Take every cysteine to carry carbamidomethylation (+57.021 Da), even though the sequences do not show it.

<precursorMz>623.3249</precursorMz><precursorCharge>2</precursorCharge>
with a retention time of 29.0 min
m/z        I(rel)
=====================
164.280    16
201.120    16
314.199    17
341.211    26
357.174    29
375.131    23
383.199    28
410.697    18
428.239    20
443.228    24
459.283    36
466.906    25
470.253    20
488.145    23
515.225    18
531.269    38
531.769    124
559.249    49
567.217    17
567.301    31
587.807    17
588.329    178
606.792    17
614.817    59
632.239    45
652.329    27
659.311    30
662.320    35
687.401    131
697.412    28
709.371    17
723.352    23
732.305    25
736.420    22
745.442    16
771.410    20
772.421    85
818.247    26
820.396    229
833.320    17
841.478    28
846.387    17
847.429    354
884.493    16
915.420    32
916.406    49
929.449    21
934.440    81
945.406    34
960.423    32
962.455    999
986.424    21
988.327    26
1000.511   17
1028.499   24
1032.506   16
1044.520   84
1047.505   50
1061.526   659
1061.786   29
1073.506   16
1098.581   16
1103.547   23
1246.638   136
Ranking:
#1 AIVDCVEQIAK 0.99
Modifications: only the fixed ones
Formula: C53H92N14O18S
Monoisotopic mass: 1244.6435 Da
Error: -6.6 ppm
Backbone bonds with an ion: 9 of 10
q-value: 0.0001
Protein match: NADP-dependent oxidoreductase domain-containing protein (PDIGIT_LOCUS13549, A0A9W4UP73)
Taxon: Periconia digitata
Neutral mass: 1244.635 Da
Peak assignments:
m/z 459.28: y4
m/z 588.33: y5
m/z 687.40: y6
m/z 847.43: y7
m/z 962.46: y8
m/z 1061.53: y9
m/z 531.27: y9^2+
m/z 587.81: y10^2+
m/z 559.25: b5
m/z 915.42: b8
m/z 1028.50: b9
m/z 201.12: y2-NH3
m/z 1000.51: a9
m/z 614.82: precursor-NH3^2+
m/z 357.17: int. VEQ
m/z 375.13: int. VDC

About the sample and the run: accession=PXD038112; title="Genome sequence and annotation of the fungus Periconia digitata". Organism(s): Periconia digitata. Sample conditions: strain: Y3 (CNCM I-4278); material: mycelium. Digestion: trypsin. The peptides were measured on timsTOF Pro.